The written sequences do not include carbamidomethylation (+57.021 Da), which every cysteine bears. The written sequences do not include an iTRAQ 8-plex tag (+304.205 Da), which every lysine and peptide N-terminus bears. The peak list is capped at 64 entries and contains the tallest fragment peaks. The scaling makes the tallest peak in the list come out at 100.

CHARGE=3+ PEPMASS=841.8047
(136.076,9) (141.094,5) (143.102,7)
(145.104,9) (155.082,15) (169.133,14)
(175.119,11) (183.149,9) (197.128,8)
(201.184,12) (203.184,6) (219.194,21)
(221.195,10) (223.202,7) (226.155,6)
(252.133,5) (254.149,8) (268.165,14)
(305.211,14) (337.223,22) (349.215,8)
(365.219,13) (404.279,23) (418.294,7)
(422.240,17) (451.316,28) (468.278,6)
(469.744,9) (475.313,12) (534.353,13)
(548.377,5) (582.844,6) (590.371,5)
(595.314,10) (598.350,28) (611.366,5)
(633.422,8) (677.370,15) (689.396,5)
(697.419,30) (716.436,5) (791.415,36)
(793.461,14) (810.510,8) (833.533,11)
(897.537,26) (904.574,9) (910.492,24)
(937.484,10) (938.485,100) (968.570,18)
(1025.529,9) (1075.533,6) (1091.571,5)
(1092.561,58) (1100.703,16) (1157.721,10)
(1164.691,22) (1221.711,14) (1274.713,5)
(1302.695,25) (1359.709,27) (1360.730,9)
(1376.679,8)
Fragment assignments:
938.485 b6
1092.561 b8
791.415 b5
697.419 y3
451.316 y1
598.350 y2
1359.709 b11
897.537 y5
1302.695 b10
910.492 a6
404.279 b1
1164.691 y8
968.570 y6
422.240 internal PGPLG
677.370 b4
155.082 internal PG
793.461 y13 2+
305.211 cleaved tag
268.165 internal GPL
169.133 internal PV-CO
1221.711 y9
365.219 internal PGPL
534.353 a3
475.313 b2
833.533 y5-CH4SO
1157.721 y9-CH4SO
904.574 y6-CH4SO
633.422 y3-CH4SO
197.128 internal PV
254.149 internal GPV
810.510 y4
349.215 y3 2+
468.278 internal PVASL
582.844 y8 2+
1075.533 b8-NH3
611.366 y9 2+
716.436 y11 2+
252.133 internal PGP
First choice: VASDNFPGPLGPVASLVM[Oxidation]K (prob. 0.99)
Modifications: oxidation on M18; Precursor error: -4.2 ppm; Matched intensity: 75%; Cleavages seen: 14 of 18; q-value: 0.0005; From protein: Acyl-coenzyme A dehydrogenase (PHATRDRAFT_11014, B7FTR6); Location: 613-631; Neutral mass: 2522.392 Da; Order not fixed by the main ion series: S3-D4, P7-G8, P9-L10, P12-V13

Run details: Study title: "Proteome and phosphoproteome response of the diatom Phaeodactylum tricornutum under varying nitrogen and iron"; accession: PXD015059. The sample is from Phaeodactylum tricornutum. Sample details: material: cells. Proteolysis: trypsin. The peptides were measured on LTQ Orbitrap Velos.